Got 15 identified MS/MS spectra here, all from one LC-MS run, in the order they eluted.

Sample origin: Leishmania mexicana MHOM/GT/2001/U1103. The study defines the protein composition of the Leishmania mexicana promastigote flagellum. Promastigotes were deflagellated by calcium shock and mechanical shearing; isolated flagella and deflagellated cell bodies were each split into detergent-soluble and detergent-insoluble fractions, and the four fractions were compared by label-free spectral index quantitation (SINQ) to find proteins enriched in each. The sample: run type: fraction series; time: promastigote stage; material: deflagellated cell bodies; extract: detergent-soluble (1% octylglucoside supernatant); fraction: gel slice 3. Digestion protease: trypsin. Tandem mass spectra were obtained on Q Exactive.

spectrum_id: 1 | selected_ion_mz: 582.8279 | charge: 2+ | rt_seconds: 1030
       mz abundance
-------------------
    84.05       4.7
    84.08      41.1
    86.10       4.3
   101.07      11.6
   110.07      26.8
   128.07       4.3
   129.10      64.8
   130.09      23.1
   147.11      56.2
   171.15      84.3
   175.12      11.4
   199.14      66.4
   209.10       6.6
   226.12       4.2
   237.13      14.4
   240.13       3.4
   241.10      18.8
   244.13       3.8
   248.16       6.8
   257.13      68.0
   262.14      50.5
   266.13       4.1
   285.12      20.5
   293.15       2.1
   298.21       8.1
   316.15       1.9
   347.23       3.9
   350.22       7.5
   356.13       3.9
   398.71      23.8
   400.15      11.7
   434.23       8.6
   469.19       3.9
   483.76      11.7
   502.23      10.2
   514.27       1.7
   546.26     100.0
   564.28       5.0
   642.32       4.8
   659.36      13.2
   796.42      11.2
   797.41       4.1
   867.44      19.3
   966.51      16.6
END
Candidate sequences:
1) VVVAHQQQQK | very strong
Modified residues: none; Theoretical neutral mass: 1163.6411 Da; Bonds covered: 5 of 9; Organism: Leishmania mexicana; Measured neutral mass: 1163.641 Da; Residues whose order the peaks leave open: none
Assignments: 147.11 [y1 +K]; 659.36 [y5]; 796.42 [y6 +H]; 398.71 [y6^2]; 867.44 [y7 +A]; 434.23 [y7^2]; 966.51 [y8 +V]; 483.76 [y8^2]; 199.14 [b2 +VV]; 298.21 [b3 +V]; 129.10 [y1-H2O]; 130.09 [y1-NH3]; 514.27 [y4-NH3]; 642.32 [y5-NH3]; 171.15 [a2]; 209.10 [internal AH]; 266.13 [internal HQ]; 84.05 [immonium Q-NH3]; 84.08 [immonium K-NH3]; 101.07 [immonium Q]; 110.07 [immonium H]

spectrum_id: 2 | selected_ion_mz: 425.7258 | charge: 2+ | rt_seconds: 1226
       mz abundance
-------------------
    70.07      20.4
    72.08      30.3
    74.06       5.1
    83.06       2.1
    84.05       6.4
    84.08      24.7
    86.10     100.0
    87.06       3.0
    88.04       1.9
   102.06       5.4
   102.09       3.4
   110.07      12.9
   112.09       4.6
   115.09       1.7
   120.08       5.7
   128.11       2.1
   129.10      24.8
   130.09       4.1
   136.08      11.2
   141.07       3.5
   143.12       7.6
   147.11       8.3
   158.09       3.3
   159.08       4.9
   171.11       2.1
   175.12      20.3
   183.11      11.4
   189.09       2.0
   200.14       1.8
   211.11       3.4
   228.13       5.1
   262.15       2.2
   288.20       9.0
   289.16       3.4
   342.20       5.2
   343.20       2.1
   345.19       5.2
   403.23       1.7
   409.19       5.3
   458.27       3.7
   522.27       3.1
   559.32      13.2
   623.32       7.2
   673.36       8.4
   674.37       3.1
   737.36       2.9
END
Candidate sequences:
1) LNTIM(ox)SR | very strong
Modified residues: oxidation on M5; Theoretical neutral mass: 849.4378 Da; Bonds covered: 6 of 6; Organism: Leishmania mexicana; Measured neutral mass: 849.437 Da; Residues whose order the peaks leave open: none
Assignments: 175.12 [y1 +R]; 262.15 [y2 +S]; 409.19 [y3 +M(ox)]; 522.27 [y4 +I]; 623.32 [y5 +T]; 737.36 [y6 +N]; 228.13 [b2 +LN]; 158.09 [y1-NH3]; 345.19 [y3-CH4SO]; 458.27 [y4-CH4SO]; 559.32 [y5-CH4SO]; 673.36 [y6-CH4SO]; 211.11 [b2-NH3]; 200.14 [a2]; 74.06 [immonium T]; 86.10 [immonium L/I]; 87.06 [immonium N]; 112.09 [immonium R-NH3]

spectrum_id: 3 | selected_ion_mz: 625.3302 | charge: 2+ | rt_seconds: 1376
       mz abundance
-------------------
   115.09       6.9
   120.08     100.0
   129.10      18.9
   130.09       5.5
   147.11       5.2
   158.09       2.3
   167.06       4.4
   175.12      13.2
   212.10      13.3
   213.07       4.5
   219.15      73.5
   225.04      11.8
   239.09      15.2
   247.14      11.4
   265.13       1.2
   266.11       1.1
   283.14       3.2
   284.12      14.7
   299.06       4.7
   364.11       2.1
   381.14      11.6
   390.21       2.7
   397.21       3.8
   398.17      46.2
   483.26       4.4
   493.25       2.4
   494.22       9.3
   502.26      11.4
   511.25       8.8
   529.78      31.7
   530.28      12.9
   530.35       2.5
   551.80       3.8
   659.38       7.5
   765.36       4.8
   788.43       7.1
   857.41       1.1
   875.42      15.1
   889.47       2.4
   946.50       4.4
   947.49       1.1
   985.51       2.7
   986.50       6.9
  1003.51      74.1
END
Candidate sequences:
1) FVGGTEENIRK | very strong
Modified residues: none; Theoretical neutral mass: 1248.6463 Da; Bonds covered: 8 of 10; Organism: Leishmania mexicana; Measured neutral mass: 1248.646 Da; Residues whose order the peaks leave open: N8-R10
Assignments: 147.11 [y1 +K]; 530.35 [y4 +NIR]; 659.38 [y5 +E]; 788.43 [y6 +E]; 889.47 [y7 +T]; 946.50 [y8 +G]; 1003.51 [y9 +G]; 502.26 [y9^2]; 551.80 [y10^2 +V]; 247.14 [b2 +FV]; 129.10 [y1-H2O]; 130.09 [y1-NH3]; 985.51 [y9-H2O]; 986.50 [y9-NH3]; 493.25 [y9-H2O^2]; 219.15 [a2]; 120.08 [immonium F]

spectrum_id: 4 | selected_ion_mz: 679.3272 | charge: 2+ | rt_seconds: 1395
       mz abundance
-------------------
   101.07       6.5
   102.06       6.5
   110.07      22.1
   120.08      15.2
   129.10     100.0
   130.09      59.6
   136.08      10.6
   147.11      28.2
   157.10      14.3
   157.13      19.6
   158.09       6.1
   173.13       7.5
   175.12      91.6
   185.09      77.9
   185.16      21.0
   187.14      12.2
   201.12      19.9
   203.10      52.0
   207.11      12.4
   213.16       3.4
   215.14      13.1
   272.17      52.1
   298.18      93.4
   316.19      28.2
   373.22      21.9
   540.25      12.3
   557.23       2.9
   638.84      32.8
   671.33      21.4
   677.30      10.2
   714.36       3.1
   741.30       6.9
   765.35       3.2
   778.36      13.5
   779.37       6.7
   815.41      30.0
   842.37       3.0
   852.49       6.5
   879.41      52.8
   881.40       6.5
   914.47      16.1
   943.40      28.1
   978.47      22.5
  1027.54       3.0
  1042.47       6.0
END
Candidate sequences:
1) TTLVTTHM(ox)M(ox)YK | very strong
Modified residues: oxidation on M8 and oxidation on M9; Theoretical neutral mass: 1356.6418 Da; Bonds covered: 4 of 10; Organism: Leishmania mexicana; Measured neutral mass: 1356.640 Da; Residues whose order the peaks leave open: T5-Y10
Assignments: 147.11 [y1 +K]; 943.40 [y7]; 1042.47 [y8 +V]; 203.10 [b2 +TT]; 316.19 [b3 +L]; 129.10 [y1-H2O]; 130.09 [y1-NH3]; 540.25 [y4-CH4SO]; 778.36 [y6-CH4SO]; 879.41 [y7-CH4SO]; 978.47 [y8-CH4SO]; 185.09 [b2-H2O]; 298.18 [b3-H2O]; 110.07 [immonium H]; 136.08 [immonium Y]

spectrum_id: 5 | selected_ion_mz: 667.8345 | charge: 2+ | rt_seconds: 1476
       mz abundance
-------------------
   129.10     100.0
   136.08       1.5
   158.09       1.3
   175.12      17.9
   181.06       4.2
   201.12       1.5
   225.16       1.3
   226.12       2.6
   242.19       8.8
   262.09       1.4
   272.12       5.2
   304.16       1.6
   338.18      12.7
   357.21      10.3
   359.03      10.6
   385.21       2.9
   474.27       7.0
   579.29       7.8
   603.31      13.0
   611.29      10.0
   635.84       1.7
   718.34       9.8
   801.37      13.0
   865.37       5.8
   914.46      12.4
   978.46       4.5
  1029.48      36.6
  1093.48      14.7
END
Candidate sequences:
1) LKDLM(ox)DEAVER | very strong
Modified residues: oxidation on M5; Theoretical neutral mass: 1333.6548 Da; Bonds covered: 9 of 10; Organism: Leishmania mexicana; Measured neutral mass: 1333.654 Da; Residues whose order the peaks leave open: A8-V9
Assignments: 175.12 [y1 +R]; 304.16 [y2 +E]; 474.27 [y4 +AV]; 603.31 [y5 +E]; 718.34 [y6 +D]; 865.37 [y7 +M(ox)]; 978.46 [y8 +L]; 1093.48 [y9 +D]; 611.29 [y10^2 +K]; 242.19 [b2 +LK]; 357.21 [b3 +D]; 158.09 [y1-NH3]; 801.37 [y7-CH4SO]; 914.46 [y8-CH4SO]; 1029.48 [y9-CH4SO]; 579.29 [y10-CH4SO^2]; 225.16 [b2-NH3]; 635.84 [parent-CH4SO^2]

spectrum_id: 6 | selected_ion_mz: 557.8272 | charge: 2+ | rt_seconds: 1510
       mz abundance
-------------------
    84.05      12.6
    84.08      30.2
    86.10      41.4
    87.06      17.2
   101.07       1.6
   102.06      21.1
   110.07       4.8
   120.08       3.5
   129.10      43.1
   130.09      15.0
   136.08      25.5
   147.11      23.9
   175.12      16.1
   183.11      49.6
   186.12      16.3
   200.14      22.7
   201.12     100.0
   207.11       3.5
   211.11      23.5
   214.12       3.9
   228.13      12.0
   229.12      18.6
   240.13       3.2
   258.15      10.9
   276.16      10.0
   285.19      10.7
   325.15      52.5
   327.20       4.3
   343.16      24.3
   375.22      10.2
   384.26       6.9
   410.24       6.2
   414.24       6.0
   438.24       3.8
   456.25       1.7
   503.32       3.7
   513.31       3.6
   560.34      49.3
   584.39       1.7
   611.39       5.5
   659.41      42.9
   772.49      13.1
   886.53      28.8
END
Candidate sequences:
1) EVNLVGKVEK | very strong
Modified residues: none; Theoretical neutral mass: 1113.6394 Da; Bonds covered: 8 of 9; Organism: Leishmania mexicana; Measured neutral mass: 1113.640 Da; Residues whose order the peaks leave open: E1-V2
Assignments: 147.11 [y1 +K]; 276.16 [y2 +E]; 375.22 [y3 +V]; 503.32 [y4 +K]; 560.34 [y5 +G]; 659.41 [y6 +V]; 772.49 [y7 +L]; 886.53 [y8 +N]; 229.12 [b2 +EV]; 343.16 [b3 +N]; 456.25 [b4 +L]; 129.10 [y1-H2O]; 130.09 [y1-NH3]; 258.15 [y2-H2O]; 211.11 [b2-H2O]; 325.15 [b3-H2O]; 438.24 [b4-H2O]; 102.06 [a1]; 201.12 [a2]; 186.12 [internal GK]; 200.14 [internal NL-CO]; 214.12 [internal VN]; 228.13 [internal NL]; 285.19 [internal VGK]; 327.20 [internal VNL]; 384.26 [internal VGKV]; 414.24 [internal GKVE]; 84.05 [immonium E-H2O]; 84.08 [immonium K-NH3]; 86.10 [immonium L/I]; 87.06 [immonium N]

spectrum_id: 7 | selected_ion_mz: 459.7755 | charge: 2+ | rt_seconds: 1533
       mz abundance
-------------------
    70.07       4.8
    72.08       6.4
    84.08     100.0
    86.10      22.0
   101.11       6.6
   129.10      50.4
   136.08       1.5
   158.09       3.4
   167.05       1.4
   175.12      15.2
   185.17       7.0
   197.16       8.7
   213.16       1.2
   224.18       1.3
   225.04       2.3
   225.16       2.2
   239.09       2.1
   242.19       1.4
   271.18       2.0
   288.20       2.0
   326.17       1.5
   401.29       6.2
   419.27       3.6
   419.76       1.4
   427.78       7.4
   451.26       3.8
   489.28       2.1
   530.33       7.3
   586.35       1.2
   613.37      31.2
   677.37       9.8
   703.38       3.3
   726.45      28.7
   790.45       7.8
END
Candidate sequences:
1) KLM(ox)ELLR | very strong
Modified residues: oxidation on M3; Theoretical neutral mass: 917.5368 Da; Bonds covered: 6 of 6; Organism: Leishmania mexicana; Measured neutral mass: 917.536 Da; Residues whose order the peaks leave open: none
Assignments: 175.12 [y1 +R]; 288.20 [y2 +L]; 401.29 [y3 +L]; 530.33 [y4 +E]; 677.37 [y5 +M(ox)]; 790.45 [y6 +L]; 242.19 [b2 +KL]; 158.09 [y1-NH3]; 271.18 [y2-NH3]; 613.37 [y5-CH4SO]; 726.45 [y6-CH4SO]; 224.18 [b2-H2O]; 225.16 [b2-NH3]; 101.11 [a1]; 427.78 [parent-CH4SO^2]; 451.26 [parent-NH3^2]; 84.08 [immonium K-NH3]; 86.10 [immonium L/I]

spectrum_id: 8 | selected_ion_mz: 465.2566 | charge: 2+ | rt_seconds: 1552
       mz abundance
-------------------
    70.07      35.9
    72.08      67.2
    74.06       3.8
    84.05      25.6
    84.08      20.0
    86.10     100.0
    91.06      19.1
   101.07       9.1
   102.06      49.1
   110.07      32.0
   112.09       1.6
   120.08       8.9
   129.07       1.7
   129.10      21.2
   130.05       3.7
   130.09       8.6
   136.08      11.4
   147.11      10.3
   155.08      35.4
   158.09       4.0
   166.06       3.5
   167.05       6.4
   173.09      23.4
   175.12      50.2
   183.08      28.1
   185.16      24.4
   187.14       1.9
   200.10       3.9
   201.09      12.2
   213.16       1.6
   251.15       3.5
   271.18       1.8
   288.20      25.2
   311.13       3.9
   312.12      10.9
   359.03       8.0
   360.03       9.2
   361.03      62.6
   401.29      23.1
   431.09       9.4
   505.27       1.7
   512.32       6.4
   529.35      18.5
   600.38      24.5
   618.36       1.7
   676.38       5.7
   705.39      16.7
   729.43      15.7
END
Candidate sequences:
1) EAEAQLLR | very strong
Modified residues: none; Theoretical neutral mass: 928.4978 Da; Bonds covered: 6 of 7; Organism: Leishmania mexicana; Measured neutral mass: 928.499 Da; Residues whose order the peaks leave open: E1-A2
Assignments: 175.12 [y1 +R]; 288.20 [y2 +L]; 401.29 [y3 +L]; 529.35 [y4 +Q]; 600.38 [y5 +A]; 729.43 [y6 +E]; 201.09 [b2 +EA]; 158.09 [y1-NH3]; 271.18 [y2-NH3]; 512.32 [y4-NH3]; 183.08 [b2-H2O]; 312.12 [b3-H2O]; 102.06 [a1]; 173.09 [a2]; 200.10 [internal AQ]; 84.05 [immonium E-H2O]; 86.10 [immonium L/I]; 101.07 [immonium Q]; 112.09 [immonium R-NH3]

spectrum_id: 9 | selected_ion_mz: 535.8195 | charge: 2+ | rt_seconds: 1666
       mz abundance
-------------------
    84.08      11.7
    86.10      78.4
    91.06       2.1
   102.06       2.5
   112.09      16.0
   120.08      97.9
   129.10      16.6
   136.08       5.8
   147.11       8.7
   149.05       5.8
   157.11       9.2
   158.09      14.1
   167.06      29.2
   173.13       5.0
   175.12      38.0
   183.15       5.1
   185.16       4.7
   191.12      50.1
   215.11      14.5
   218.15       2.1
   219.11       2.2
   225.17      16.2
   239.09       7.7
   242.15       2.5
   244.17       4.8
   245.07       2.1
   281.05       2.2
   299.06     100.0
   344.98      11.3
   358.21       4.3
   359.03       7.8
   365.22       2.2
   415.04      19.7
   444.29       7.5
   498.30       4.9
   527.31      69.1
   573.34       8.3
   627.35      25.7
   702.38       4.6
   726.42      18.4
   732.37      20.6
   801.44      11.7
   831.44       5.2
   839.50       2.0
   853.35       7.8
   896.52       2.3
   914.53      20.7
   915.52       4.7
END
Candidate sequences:
1) RLVEEVLGR | very strong
Modified residues: none; Theoretical neutral mass: 1069.6244 Da; Bonds covered: 8 of 8; Organism: Leishmania mexicana; Measured neutral mass: 1069.624 Da; Residues whose order the peaks leave open: none
Assignments: 175.12 [y1 +R]; 444.29 [y4 +VLG]; 573.34 [y5 +E]; 702.38 [y6 +E]; 801.44 [y7 +V]; 914.53 [y8 +L]; 498.30 [b4]; 627.35 [b5 +E]; 726.42 [b6 +V]; 839.50 [b7 +L]; 896.52 [b8 +G]; 157.11 [y1-H2O]; 158.09 [y1-NH3]; 215.11 [y2-NH3]; 527.31 [parent-NH3^2]; 86.10 [immonium L/I]; 102.06 [immonium E]; 112.09 [immonium R-NH3]

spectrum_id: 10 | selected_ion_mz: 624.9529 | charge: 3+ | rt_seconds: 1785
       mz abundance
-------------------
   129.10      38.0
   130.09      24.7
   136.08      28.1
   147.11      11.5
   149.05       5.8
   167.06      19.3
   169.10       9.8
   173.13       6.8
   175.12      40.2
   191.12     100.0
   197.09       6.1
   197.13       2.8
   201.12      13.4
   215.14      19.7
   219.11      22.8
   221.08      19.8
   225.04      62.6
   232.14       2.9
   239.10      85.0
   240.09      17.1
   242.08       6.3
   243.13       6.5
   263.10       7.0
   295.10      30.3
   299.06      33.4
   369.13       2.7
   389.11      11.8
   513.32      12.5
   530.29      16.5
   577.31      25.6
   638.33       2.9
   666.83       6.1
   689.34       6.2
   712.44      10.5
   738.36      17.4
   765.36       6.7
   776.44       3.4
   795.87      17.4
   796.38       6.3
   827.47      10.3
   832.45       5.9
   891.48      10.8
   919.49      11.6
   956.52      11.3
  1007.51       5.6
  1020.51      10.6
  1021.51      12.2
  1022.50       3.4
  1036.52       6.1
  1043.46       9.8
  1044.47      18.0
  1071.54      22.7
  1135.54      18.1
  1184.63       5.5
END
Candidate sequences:
1) AFDGSM(ox)LDEDAKAM(ox)LAR | strong
Modified residues: oxidation on M6 and oxidation on M14; Theoretical neutral mass: 1871.8393 Da; Bonds covered: 7 of 16; Organism: Leishmania mexicana; Measured neutral mass: 1871.837 Da; Residues whose order the peaks leave open: A1-F2, D3-L7, A11-K12, A13-A16
Assignments: 175.12 [y1 +R]; 577.31 [y5]; 776.44 [y7 +AK]; 891.48 [y8 +D]; 1020.51 [y9 +E]; 1135.54 [y10 +D]; 219.11 [b2 +AF]; 712.44 [y7-CH4SO]; 827.47 [y8-CH4SO]; 956.52 [y9-CH4SO]; 1071.54 [y10-CH4SO]; 1184.63 [y11-CH4SO]; 689.34 [y12-H2O^2]; 191.12 [a2]; 1021.51 [y9+i]

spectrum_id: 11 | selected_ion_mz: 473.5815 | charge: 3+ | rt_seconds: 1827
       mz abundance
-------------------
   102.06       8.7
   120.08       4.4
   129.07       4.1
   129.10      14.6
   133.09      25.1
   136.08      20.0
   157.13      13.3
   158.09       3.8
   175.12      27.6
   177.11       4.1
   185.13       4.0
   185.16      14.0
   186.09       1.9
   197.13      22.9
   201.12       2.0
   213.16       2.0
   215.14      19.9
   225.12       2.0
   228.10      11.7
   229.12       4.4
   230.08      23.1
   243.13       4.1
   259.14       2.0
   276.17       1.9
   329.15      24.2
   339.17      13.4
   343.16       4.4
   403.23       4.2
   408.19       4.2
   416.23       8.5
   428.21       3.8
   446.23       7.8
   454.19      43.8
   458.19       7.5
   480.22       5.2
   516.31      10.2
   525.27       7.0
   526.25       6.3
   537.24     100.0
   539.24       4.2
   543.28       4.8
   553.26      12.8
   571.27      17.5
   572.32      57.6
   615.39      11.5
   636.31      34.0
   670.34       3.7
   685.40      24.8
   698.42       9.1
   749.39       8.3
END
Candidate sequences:
1) EINDVVLVGGM(ox)TR | very strong
Modified residues: oxidation on M11; Theoretical neutral mass: 1417.7235 Da; Bonds covered: 8 of 12; Measured neutral mass: 1417.723 Da; Residues whose order the peaks leave open: E1-I2, N3-V5, G10-M11
Assignments: 175.12 [y1 +R]; 276.17 [y2 +T]; 480.22 [y4 +GM(ox)]; 537.24 [y5 +G]; 636.31 [y6 +V]; 749.39 [y7 +L]; 243.13 [b2 +EI]; 571.27 [b5 +NDV]; 670.34 [b6 +V]; 158.09 [y1-NH3]; 259.14 [y2-NH3]; 572.32 [y6-CH4SO]; 685.40 [y7-CH4SO]; 416.23 [y8-NH3^2]; 225.12 [b2-H2O]; 339.17 [b3-H2O]; 454.19 [b4-H2O]; 553.26 [b5-H2O]; 102.06 [a1]; 215.14 [a2]; 543.28 [a5]; 185.16 [internal VL-CO]; 213.16 [internal VL]; 230.08 [internal ND]; 329.15 [internal NDV]; 343.16 [internal IND]; 428.21 [internal NDVV]

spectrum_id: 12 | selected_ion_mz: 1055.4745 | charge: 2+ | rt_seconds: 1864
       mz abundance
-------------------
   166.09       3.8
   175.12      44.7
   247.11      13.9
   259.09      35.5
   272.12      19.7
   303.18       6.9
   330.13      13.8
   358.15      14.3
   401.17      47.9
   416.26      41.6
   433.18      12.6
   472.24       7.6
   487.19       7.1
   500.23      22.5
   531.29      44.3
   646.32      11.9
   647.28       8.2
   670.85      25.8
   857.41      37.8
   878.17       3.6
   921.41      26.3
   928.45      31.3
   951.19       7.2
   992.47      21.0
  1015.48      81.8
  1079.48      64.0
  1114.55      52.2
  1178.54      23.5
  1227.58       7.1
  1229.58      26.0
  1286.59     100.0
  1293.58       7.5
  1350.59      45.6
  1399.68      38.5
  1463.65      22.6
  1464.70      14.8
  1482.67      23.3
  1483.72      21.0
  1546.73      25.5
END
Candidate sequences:
1) AAEEVM(ox)LGDVSAGAM(ox)DDLQR | very strong
Modified residues: oxidation on M6 and oxidation on M15; Theoretical neutral mass: 2108.9354 Da; Bonds covered: 14 of 19; Organism: Leishmania mexicana; Measured neutral mass: 2108.934 Da; Residues whose order the peaks leave open: A1-E3, S11-A12, G13-M15
Assignments: 175.12 [y1 +R]; 303.18 [y2 +Q]; 416.26 [y3 +L]; 531.29 [y4 +D]; 646.32 [y5 +D]; 921.41 [y8 +GAM(ox)]; 1079.48 [y10 +SA]; 1178.54 [y11 +V]; 1293.58 [y12 +D]; 1350.59 [y13 +G]; 272.12 [b3 +AAE]; 401.17 [b4 +E]; 500.23 [b5 +V]; 647.28 [b6 +M(ox)]; 857.41 [y8-CH4SO]; 928.45 [y9-CH4SO]; 1015.48 [y10-CH4SO]; 1114.55 [y11-CH4SO]; 1286.59 [y13-CH4SO]; 1399.68 [y14-CH4SO]; 472.24 [a5]; 247.11 [internal VM(ox)]; 259.09 [internal EE]; 330.13 [internal AEE]; 433.18 [internal M(ox)LGD]

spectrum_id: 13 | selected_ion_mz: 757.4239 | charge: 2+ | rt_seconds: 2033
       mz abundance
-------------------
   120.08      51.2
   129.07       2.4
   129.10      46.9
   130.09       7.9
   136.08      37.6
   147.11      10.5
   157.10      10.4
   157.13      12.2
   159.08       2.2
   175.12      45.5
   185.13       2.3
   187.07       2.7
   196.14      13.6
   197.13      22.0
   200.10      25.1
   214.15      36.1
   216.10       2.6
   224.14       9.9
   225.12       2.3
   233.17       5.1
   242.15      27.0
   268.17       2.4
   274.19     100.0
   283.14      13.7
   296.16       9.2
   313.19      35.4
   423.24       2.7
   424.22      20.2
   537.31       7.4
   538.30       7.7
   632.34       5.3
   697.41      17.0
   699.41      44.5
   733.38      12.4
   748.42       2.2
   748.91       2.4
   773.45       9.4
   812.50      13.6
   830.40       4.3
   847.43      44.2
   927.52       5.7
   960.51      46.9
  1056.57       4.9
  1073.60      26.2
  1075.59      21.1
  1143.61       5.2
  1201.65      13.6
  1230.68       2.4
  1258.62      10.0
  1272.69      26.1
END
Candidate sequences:
1) QLAQLLNTTAADVR | very strong
Modified residues: none; Theoretical neutral mass: 1512.8260 Da; Bonds covered: 8 of 13; Organism: Leishmania mexicana; Measured neutral mass: 1512.833 Da; Residues whose order the peaks leave open: Q1-L2, T8-D12
Assignments: 175.12 [y1 +R]; 274.19 [y2 +V]; 733.38 [y7]; 847.43 [y8 +N]; 424.22 [y8^2]; 960.51 [y9 +L]; 1073.60 [y10 +L]; 537.31 [y10^2]; 1201.65 [y11 +Q]; 1272.69 [y12 +A]; 242.15 [b2 +QL]; 313.19 [b3 +A]; 830.40 [y8-NH3]; 1056.57 [y10-NH3]; 224.14 [b2-H2O]; 225.12 [b2-NH3]; 296.16 [b3-NH3]; 423.24 [b4-H2O]; 214.15 [a2]; 748.42 [parent-H2O^2]; 157.13 [internal LA-CO]; 159.08 [internal AD-CO]; 185.13 [internal LA]; 187.07 [internal AD]; 200.10 [internal AQ]; 216.10 [internal NT]; 748.91 [parent-H2O^2+i]

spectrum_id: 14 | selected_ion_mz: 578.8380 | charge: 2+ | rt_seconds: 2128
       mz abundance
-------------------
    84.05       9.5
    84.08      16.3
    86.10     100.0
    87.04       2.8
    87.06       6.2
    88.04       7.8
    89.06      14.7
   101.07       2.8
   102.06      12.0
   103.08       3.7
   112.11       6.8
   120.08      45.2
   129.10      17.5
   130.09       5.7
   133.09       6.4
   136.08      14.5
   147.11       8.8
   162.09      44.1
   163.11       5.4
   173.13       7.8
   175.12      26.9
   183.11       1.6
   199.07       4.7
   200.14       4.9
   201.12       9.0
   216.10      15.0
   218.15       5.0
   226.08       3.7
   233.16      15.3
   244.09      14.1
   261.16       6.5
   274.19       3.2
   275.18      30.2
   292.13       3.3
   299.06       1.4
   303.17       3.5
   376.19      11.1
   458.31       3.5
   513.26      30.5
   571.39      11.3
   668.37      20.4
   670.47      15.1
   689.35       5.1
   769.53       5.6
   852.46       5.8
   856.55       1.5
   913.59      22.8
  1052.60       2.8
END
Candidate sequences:
1) NEGSVVLALVR | very strong
Modified residues: none; Theoretical neutral mass: 1155.6612 Da; Bonds covered: 8 of 10; Organism: Leishmania mexicana; Measured neutral mass: 1155.661 Da; Residues whose order the peaks leave open: N1-E2, A8-L9
Assignments: 175.12 [y1 +R]; 274.19 [y2 +V]; 458.31 [y4 +AL]; 571.39 [y5 +L]; 670.47 [y6 +V]; 769.53 [y7 +V]; 856.55 [y8 +S]; 913.59 [y9 +G]; 244.09 [b2 +NE]; 226.08 [b2-H2O]; 87.06 [a1]; 216.10 [a2]; 84.05 [immonium E-H2O]; 86.10 [immonium L/I]; 102.06 [immonium E]

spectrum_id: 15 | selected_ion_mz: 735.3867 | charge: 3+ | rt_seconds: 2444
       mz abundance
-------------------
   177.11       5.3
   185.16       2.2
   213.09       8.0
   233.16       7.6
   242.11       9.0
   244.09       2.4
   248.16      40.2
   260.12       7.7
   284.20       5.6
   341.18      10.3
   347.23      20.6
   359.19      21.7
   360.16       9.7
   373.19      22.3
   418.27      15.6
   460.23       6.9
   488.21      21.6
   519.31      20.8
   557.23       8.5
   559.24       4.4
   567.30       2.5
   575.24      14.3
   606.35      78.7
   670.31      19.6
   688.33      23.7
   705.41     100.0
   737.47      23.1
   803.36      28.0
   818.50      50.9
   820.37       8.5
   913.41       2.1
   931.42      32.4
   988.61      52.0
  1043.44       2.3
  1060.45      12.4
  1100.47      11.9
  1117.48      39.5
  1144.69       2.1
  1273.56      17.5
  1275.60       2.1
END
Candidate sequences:
1) DPFQSLDQEGVGLLVSTAVTK | very strong
Modified residues: none; Theoretical neutral mass: 2203.1372 Da; Bonds covered: 18 of 20; Organism: Leishmania mexicana; Measured neutral mass: 2203.138 Da; Residues whose order the peaks leave open: D1-P2, T20-K21
Assignments: 248.16 [y2 +TK]; 347.23 [y3 +V]; 418.27 [y4 +A]; 519.31 [y5 +T]; 606.35 [y6 +S]; 705.41 [y7 +V]; 818.50 [y8 +L]; 988.61 [y10 +GL]; 1144.69 [y12 +GV]; 213.09 [b2 +DP]; 360.16 [b3 +F]; 488.21 [b4 +Q]; 575.24 [b5 +S]; 688.33 [b6 +L]; 803.36 [b7 +D]; 931.42 [b8 +Q]; 1060.45 [b9 +E]; 1117.48 [b10 +G]; 1273.56 [b12 +VG]; 557.23 [b5-H2O]; 670.31 [b6-H2O]; 913.41 [b8-H2O]; 242.11 [internal STA-H2O]; 244.09 [internal DQ]; 260.12 [internal STA]; 284.20 [internal GLL]; 359.19 [internal VSTA]; 373.19 [internal PFQ]